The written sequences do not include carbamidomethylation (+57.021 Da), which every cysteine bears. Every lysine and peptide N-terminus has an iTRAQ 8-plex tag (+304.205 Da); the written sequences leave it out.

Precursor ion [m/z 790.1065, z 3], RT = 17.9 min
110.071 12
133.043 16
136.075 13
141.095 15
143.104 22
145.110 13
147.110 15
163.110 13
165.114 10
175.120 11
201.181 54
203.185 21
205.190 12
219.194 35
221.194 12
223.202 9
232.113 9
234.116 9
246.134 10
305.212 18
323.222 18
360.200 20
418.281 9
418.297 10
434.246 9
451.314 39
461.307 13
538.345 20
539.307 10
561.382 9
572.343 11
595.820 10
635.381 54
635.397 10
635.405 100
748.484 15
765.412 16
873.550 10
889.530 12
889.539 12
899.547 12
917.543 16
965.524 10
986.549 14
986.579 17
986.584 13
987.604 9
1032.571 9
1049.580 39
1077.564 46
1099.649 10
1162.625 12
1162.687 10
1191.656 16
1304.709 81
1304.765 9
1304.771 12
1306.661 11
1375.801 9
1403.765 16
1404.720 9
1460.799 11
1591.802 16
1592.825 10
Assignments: 635.405 = y3+ | 1304.709 = b10+ | 1077.564 = b8+ | 1049.580 = a8+ | 451.314 = y1+ | 538.345 = y2+ | 305.212 = whole tag | 1591.802 = y12-H2O+ | 1403.765 = b11+ | 917.543 = b7+ | 133.043 = Imm-C(cam) | 748.484 = y4+ | 461.307 = b1+ | 899.547 = b7-H2O+ | 572.343 = b3-NH3+ | 1460.799 = b12+ | 965.524 = y6+ | 595.820 = b9++ | 1592.825 = y12-NH3+ | 561.382 = a3+
Candidate peptides:
1. RGALGGTCLNVGCIPSK 0.99
Calculated monoisotopic mass: 2367.2976 Da
Explained intensity: 44%
Bond coverage: 11 of 16
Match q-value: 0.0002
Order not fixed by the main ion series: G2-T7

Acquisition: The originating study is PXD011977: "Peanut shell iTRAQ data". The sample was taken from Arachis hypogaea. Protease used: trypsin. The peptides were measured on TripleTOF 5600.